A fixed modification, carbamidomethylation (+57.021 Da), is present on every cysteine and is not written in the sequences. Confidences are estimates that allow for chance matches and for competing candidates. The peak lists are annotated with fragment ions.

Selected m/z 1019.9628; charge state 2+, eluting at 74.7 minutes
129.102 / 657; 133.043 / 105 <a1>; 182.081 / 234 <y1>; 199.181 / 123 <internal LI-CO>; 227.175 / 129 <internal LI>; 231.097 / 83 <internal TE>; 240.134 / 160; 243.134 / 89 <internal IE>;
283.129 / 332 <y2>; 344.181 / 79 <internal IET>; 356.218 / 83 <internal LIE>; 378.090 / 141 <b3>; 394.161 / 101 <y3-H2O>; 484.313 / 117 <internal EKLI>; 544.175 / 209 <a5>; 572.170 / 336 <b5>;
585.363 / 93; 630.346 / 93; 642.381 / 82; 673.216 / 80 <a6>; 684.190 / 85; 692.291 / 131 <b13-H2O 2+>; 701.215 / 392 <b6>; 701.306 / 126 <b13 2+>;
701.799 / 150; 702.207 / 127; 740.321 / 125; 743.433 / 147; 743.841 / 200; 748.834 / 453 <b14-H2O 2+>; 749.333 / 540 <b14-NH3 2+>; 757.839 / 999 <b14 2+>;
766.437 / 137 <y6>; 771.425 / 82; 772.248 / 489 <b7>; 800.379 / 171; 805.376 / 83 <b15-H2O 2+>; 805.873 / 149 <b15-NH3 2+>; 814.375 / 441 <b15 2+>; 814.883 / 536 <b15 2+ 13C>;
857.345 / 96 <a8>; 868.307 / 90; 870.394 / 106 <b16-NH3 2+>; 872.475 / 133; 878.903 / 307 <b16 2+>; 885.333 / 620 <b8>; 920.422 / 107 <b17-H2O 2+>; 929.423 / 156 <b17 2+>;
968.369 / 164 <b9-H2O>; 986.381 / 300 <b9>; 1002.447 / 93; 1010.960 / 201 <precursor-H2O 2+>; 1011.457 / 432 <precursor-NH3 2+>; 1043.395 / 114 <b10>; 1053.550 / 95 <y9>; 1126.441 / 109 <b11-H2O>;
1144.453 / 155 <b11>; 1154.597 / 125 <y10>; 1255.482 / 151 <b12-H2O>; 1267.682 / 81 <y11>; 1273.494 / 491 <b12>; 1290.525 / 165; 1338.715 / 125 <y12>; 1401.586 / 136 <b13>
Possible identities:
#1 CGCGHEALTGTEKLIETY | 99%
Molecular formula: C85H135N23O31S2; Calculated monoisotopic mass: 2037.9136 Da; Explained intensity: 80%; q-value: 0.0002; Protein match: Myelin proteolipid protein (PLP1, P60201); Observed mass: 2037.911 Da

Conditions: Taxon: Homo sapiens. Sample details: material: prefrontal cortex, sarkosyl-insoluble filament extract; clinical group: FTLD-TDP type C; extract: sarkosyl-insoluble, chymotrypsin digest; fraction: 3. Digest: chymotrypsin. Instrument: Q Exactive Plus, HCD.